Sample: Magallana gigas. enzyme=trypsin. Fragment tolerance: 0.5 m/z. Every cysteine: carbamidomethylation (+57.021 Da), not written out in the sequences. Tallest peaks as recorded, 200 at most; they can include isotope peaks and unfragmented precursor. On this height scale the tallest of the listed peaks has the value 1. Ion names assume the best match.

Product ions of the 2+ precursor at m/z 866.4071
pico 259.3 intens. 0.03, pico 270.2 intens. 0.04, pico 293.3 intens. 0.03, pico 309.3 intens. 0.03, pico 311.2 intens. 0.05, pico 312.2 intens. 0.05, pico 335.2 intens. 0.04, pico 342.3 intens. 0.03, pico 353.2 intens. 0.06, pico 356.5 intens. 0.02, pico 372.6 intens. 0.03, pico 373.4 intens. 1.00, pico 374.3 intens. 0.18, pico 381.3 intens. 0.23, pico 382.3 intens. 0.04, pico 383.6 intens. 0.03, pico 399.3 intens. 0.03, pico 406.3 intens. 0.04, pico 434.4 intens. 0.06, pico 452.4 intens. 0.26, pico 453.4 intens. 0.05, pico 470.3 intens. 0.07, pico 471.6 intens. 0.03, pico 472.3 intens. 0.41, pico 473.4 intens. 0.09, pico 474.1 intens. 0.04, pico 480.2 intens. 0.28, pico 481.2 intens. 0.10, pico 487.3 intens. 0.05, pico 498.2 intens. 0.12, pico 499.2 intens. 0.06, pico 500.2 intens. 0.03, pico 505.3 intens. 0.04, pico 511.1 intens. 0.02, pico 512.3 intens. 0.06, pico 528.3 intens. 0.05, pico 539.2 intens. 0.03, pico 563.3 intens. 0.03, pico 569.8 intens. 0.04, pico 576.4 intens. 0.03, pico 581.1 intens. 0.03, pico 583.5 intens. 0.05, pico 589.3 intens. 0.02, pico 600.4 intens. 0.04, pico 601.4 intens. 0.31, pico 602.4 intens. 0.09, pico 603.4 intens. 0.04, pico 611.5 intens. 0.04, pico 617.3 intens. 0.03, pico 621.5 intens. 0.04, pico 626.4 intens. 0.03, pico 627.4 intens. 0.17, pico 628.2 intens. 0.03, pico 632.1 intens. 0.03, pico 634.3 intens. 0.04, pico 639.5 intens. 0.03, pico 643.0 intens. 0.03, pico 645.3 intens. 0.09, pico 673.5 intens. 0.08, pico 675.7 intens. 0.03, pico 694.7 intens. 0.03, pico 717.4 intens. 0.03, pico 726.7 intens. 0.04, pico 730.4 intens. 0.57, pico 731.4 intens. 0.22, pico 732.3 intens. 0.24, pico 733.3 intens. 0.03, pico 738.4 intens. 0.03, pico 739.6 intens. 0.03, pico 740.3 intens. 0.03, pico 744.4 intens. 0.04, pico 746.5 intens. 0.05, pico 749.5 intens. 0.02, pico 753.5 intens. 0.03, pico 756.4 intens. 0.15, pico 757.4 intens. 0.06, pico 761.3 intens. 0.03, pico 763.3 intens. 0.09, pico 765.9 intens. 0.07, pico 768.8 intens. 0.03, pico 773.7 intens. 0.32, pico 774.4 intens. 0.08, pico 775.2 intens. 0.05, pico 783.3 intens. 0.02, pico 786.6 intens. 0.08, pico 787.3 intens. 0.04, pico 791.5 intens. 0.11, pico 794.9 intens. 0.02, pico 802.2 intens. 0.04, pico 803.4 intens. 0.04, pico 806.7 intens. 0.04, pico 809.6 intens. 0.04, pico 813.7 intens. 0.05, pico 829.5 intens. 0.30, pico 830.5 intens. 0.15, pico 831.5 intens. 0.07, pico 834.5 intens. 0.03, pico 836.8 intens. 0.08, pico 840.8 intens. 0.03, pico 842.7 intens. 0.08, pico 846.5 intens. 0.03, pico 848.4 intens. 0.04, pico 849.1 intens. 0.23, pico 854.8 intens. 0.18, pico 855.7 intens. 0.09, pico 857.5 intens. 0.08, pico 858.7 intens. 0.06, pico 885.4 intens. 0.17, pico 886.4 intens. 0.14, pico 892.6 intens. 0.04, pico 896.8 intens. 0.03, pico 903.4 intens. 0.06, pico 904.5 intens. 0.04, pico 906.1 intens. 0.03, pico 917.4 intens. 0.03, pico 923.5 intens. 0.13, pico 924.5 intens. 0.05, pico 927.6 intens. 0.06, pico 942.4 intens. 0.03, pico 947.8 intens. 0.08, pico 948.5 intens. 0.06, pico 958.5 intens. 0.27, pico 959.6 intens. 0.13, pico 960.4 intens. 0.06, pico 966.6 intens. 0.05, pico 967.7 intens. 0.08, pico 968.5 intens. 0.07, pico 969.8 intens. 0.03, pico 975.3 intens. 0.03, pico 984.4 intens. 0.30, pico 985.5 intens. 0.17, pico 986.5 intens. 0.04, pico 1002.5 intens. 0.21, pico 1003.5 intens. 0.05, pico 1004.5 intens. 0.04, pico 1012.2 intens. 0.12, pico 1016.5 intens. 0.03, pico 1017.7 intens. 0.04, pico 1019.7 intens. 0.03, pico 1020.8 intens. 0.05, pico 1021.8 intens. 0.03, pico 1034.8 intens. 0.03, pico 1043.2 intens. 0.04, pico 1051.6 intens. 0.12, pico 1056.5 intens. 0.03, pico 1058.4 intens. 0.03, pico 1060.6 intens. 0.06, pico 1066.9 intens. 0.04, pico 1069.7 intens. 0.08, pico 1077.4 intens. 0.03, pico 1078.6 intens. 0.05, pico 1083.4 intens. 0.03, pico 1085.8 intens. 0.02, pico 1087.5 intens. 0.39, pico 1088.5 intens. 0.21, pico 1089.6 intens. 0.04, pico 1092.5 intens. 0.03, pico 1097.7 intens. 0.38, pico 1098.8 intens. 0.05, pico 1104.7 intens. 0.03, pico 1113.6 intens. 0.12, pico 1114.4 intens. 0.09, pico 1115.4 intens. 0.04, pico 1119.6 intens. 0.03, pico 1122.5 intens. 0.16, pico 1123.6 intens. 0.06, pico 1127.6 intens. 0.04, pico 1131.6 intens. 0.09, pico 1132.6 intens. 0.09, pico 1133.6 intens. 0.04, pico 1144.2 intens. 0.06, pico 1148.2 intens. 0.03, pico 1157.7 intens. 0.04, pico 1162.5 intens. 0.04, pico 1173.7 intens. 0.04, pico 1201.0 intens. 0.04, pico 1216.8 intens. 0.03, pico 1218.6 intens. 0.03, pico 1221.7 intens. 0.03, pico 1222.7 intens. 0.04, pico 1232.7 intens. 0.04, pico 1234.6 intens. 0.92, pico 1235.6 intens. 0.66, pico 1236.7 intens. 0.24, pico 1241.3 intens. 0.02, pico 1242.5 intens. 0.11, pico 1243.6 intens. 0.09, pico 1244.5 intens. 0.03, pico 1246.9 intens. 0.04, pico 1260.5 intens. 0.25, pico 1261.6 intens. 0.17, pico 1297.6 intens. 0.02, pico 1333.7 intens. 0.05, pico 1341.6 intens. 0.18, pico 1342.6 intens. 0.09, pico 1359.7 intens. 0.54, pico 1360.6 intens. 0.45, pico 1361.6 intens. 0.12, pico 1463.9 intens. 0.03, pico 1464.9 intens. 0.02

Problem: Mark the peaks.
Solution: y3 at 373.4; y4 at 472.3; y5 at 601.4; y6 at 730.4; y7 at 829.5; y8 at 958.5; y9 at 1087.5; y10 at 1234.6; y11 at 1333.7; y13(2+) at 773.7; b5 at 498.2; b6 at 645.3; b7 at 774.4; b8 at 903.4; b9 at 1002.5; b10 at 1131.6; b11 at 1260.5; b12 at 1359.7; b4-18 at 381.3; b5-18 at 480.2; b6-18 at 627.4; b7-18 at 756.4; b8-18 at 885.4; b9-18 at 984.4; b10-18 at 1113.6; b11-18 at 1242.5; b12-18 at 1341.6; a6 at 617.3; precursor-18(2+) at 857.5; y3 isotope at 374.3; b4-18 isotope at 382.3; y4 isotope at 473.4; b5-18 isotope at 481.2; y5 isotope at 602.4; b6-18 isotope at 628.2; y6 isotope at 731.4; b7-18 isotope at 757.4; b7 isotope at 775.2; y7 isotope at 830.5; b8 isotope at 904.5; y8 isotope at 959.6; b9-18 isotope at 985.5; b9 isotope at 1003.5; y9 isotope at 1088.5; b10-18 isotope at 1114.4; y10 isotope at 1235.6; b11-18 isotope at 1243.6; b11 isotope at 1261.6; b12-18 isotope at 1342.6; b12 isotope at 1360.6

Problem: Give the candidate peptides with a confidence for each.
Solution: EGPDVFEEVEEVPTR
Confidence in the match: very high

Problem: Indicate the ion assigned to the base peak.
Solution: What appears at m/z 373.4 is y3, namely the last 3 residues (PTR), charge 1+.